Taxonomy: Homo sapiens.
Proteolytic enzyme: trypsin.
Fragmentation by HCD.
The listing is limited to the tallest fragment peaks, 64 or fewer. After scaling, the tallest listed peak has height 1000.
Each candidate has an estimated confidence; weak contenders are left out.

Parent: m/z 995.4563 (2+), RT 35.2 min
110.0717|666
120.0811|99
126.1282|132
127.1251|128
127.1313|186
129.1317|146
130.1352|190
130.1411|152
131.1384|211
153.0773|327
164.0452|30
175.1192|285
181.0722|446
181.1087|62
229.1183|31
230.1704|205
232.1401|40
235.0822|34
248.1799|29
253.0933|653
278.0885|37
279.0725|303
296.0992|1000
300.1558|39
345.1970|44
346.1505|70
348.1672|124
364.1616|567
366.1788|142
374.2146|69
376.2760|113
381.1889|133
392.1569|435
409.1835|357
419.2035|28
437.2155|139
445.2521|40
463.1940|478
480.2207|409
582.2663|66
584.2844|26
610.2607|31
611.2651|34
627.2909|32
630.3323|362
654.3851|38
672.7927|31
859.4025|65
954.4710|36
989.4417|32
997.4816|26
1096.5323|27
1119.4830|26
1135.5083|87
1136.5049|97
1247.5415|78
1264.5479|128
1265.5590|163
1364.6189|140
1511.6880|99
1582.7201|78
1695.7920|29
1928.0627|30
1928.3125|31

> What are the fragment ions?
y1 +R at 175.1192, y4 +GAA at 374.2146, y5 +A at 445.2521, y7 +GQ at 630.3323, y9 +ND at 859.4025, y11 +FE at 1135.5083, y12 +E at 1264.5479, b1 +[+43.0058]-H at 181.0722, b2 +D at 296.0992, b3 +I at 409.1835, b4 +A at 480.2207, b5 +F at 627.2909, b2-H2O at 278.0885, a1 at 153.0773, a3 at 381.1889, internal-DI at 229.1183, internal-DIA at 300.1558, Imm-H at 110.0717, Imm-F at 120.0811, y11 isotope at 1136.5049, y12 isotope at 1265.5590

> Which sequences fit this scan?
1) [+43.0058]-HDIAFVEFENDGQAGAAR 0.99

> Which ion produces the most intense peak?
The annotation at m/z 296.0992 is b2, which stands for the first 2 residues (HD), charge 1+.

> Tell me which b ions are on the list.
b1, b2, b3, b4 and b5.

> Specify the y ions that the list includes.
y1, y4, y5, y7, y9, y11 and y12.